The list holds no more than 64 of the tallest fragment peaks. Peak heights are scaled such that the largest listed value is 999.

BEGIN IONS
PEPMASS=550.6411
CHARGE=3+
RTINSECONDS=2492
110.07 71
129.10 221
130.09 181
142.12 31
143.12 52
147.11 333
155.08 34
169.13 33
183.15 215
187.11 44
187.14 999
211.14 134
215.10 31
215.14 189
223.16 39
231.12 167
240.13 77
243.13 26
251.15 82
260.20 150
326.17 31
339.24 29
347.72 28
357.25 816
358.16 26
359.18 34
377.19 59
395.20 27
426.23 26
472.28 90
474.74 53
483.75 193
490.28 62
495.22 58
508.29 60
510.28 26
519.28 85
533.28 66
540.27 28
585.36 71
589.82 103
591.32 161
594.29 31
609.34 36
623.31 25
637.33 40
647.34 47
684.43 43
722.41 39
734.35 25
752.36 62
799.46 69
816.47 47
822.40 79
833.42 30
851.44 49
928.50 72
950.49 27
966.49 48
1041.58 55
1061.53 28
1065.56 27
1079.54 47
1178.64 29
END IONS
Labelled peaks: 147.11 y1 +K, 260.20 y2 +L, 357.25 y3 +P, 585.36 y5 +LD, 684.43 y6 +V, 799.46 y7 +D, 928.50 y8 +E, 1041.58 y9 +L, 215.14 b2 +TL, 472.28 b4 +EK, 609.34 b5 +H, 426.23 b7++ +LE, 966.49 b8 +D, 483.75 b8++, 1065.56 b9 +V, 533.28 b9++, 1178.64 b10 +L, 589.82 b10++, 647.34 b11++ +D, 129.10 y1-H2O, 130.09 y1-NH3, 339.24 y3-H2O, 326.17 b3-H2O, 591.32 b5-H2O, 474.74 b8-H2O++, 187.14 a2, 183.15 int. PL-CO, 187.11 int. DV-CO, 211.14 int. PL, 215.10 int. DV, 223.16 int. HL-CO, 243.13 int. LE, 251.15 int. HL, 358.16 int. LED, 377.19 int. EKH-H2O, 395.20 int. EKH, 495.22 int. HLED, 508.29 int. LEKH, 110.07 imm(H)
Peptide: TLEKHLEDVLDPLK
ID confidence: confident, 99%
Modified residues: none | Intensity explained: 81% | Bond coverage: 11 of 13 | Measured neutral mass: 1648.901 Da

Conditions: Conditions of this sample: run type: standard. MS/MS fragmentation: HCD. The peptides are synthetic standards.